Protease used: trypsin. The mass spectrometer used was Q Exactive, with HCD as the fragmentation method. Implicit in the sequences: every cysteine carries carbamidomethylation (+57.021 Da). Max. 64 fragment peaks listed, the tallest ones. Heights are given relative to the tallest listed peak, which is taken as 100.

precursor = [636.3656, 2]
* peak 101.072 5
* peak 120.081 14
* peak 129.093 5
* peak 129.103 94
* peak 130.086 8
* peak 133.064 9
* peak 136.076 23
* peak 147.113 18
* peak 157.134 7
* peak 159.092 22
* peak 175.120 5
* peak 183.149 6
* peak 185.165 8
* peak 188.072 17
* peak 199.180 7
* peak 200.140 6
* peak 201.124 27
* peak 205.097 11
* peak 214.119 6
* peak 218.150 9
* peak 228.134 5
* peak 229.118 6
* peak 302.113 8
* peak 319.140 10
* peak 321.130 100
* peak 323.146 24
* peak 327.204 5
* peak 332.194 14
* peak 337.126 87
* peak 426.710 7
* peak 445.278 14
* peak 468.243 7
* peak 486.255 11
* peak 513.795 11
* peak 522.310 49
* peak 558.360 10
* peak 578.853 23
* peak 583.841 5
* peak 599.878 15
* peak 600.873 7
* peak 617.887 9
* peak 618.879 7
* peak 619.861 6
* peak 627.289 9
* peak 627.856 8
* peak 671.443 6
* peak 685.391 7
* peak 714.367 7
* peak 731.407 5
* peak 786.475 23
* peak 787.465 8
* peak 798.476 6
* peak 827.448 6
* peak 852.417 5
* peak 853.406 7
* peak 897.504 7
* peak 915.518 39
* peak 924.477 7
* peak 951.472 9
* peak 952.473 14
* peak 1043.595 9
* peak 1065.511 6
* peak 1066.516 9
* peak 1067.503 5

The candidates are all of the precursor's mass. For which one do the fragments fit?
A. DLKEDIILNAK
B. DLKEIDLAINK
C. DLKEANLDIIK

Choice A (DLKEDIILNAK). Ion types: b and y; matched: 15 for A, 12 for B and 8 for C.

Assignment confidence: 99%
Interpreted peaks: 129.103 y1-18, 130.086 y1-17, 147.113 y1, 200.140 y2-18, 201.124 a2, 218.150 y2, 229.118 b2, 332.194 y3, 445.278 y4, 468.243 b4-18, 486.255 b4, 513.795 y9-17^2, 522.310 y9^2, 558.360 y5, 578.853 y10^2, 627.856 precursor-17^2, 671.443 y6, 714.367 b6, 786.475 y7, 827.448 b7, 897.504 y8-18, 915.518 y8, 1043.595 y9